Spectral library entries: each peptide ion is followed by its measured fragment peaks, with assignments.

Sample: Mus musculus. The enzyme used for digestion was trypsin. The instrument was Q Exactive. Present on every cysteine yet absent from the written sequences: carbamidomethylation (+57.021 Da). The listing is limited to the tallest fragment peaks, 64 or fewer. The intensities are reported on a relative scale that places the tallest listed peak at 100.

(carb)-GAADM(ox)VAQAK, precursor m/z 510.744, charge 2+
86.097 / 5
89.646 / 3
101.035 / 15 b1
101.071 / 7 immonium Q
101.091 / 3
115.087 / 4
115.338 / 3
120.048 / 3
123.081 / 4
129.066 / 14
129.103 / 5 y1-H2O
130.086 / 6 y1-NH3
131.195 / 3
136.076 / 3
138.055 / 5
144.077 / 12 a2
147.113 / 16 y1
155.082 / 8
156.278 / 3
159.077 / 4
172.072 / 66 b2
185.128 / 5
200.103 / 6 int. AQ
215.114 / 4 a3
218.150 / 20 y2
243.108 / 11 b3
253.143 / 6
263.069 / 8 int. DM(ox)
267.120 / 100
269.134 / 3
281.137 / 9
295.114 / 3
297.131 / 6
310.131 / 3
311.109 / 12
311.146 / 12
329.181 / 9 y3-NH3
330.484 / 4
334.107 / 8 int. ADM(ox)
346.207 / 11 y3
358.138 / 4 b4
362.138 / 4 int. DM(ox)V
384.205 / 7
389.692 / 7 y7 2+
393.077 / 5
393.211 / 8 y8-CH4SO 2+
393.646 / 7
417.244 / 27 y4
425.209 / 10 y8 2+
470.735 / 4
476.913 / 4
501.740 / 3 prec-H2O 2+
505.170 / 6 b5
516.314 / 14 y5
599.357 / 5
663.344 / 11 y6
714.375 / 9 y7-CH4SO
778.379 / 21 y7
785.414 / 5 y8-CH4SO
849.420 / 11 y8
Match confidence: very likely, 85%